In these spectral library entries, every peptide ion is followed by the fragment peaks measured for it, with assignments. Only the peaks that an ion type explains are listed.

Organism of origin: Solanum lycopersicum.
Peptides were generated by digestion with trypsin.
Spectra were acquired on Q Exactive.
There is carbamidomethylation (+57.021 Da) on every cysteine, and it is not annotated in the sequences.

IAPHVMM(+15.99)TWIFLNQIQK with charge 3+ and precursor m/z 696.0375
110.071	10	immonium H
120.081	92	immonium F
129.102	32	y1-18
147.113	28	y1
157.134	12	a2
159.092	100	immonium W
233.166	15	internal IF-28
235.119	10	internal PH
242.151	10	internal QI
243.108	14	internal NQ
261.160	12	internal IF
275.170	9	y2
388.255	10	y3
503.260	15	internal FLNQ
518.309	11	b5
630.359	31	y5
649.345	10	b6
713.313	9	internal PHVMM(+15.99)T
743.439	31	y6
890.509	47	y7
897.439	33	b8
1003.593	16	y8
1083.508	11	b9
Assignment confidence: probable, 85%
Other possibilities: IAPHVM(+15.99)MTWIFLNQIQK (outside chance, 10%)

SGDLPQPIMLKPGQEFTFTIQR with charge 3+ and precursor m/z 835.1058
120.081	13	immonium F
145.061	9	b2
175.119	7	y1
183.149	11	internal LP-28
198.124	12	internal PQ-28
211.144	20	internal LP
226.119	48	internal PQ
242.186	4	internal LK
245.132	4	internal IM
249.124	4	internal FT
260.088	64	b3
342.184	29	internal PIM
345.177	10	a4
373.172	7	b4
436.258	5	internal LPQP
455.268	15	internal PIML
583.363	12	internal PIMLK
598.282	4	b6
662.335	9	y11(2+)
680.380	5	internal PQPIML
726.394	9	y12(2+)
765.422	6	y6
848.444	8	y14(2+)
912.492	7	y7
953.517	46	y16(2+)
1009.036	8	y17-17(2+)
1041.526	7	y8
1066.077	14	y18(2+)
1226.618	5	y10
1323.670	100	y11
1451.765	13	y12
1564.844	6	y13
1906.005	4	y16
Assignment confidence: secure, 99%